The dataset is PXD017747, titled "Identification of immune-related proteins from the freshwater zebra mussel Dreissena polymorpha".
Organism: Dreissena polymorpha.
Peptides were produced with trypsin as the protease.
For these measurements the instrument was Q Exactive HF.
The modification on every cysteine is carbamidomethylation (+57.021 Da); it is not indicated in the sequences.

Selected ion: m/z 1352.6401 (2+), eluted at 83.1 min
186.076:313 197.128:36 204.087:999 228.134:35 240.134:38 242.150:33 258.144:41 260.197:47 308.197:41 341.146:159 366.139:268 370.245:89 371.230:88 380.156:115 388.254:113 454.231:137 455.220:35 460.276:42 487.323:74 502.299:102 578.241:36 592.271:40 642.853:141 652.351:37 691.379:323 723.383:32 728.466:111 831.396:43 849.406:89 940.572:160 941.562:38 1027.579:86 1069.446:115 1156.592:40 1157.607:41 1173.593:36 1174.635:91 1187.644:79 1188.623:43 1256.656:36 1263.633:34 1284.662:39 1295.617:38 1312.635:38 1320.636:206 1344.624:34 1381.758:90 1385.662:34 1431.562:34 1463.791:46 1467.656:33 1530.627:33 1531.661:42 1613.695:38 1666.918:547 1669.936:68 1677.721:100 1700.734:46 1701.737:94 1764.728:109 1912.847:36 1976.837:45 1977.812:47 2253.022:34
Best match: DGDRFWYENTM[+15.9949]VFSPDQLVQLK (probable)
Modifications: oxidation on M11
Chemical formula: C122H178N30O38S
Monoisotopic mass: 2703.2639 Da
Matched intensity: 23%
Backbone bonds with an ion: 9 of 21
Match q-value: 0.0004
Organism: Dreissena polymorpha
Identified fragments:
y(2)	260.197
y(3)-H2O	370.245
y(3)-NH3	371.230
y(3)	388.254
y(4)	487.323
y(6)	728.466
y(9)	1027.579
b(8)	1069.446
y(10)-NH3	1157.607
y(10)	1174.635
precursor-CH4SO++	1320.636
b(11)	1431.562
b(12)	1530.627
b(13)-CH4SO	1613.695
b(14)-CH4SO	1700.734
b(14)-CH4SO M+1	1701.737
b(14)	1764.728
b(19)-CH4SO	2253.022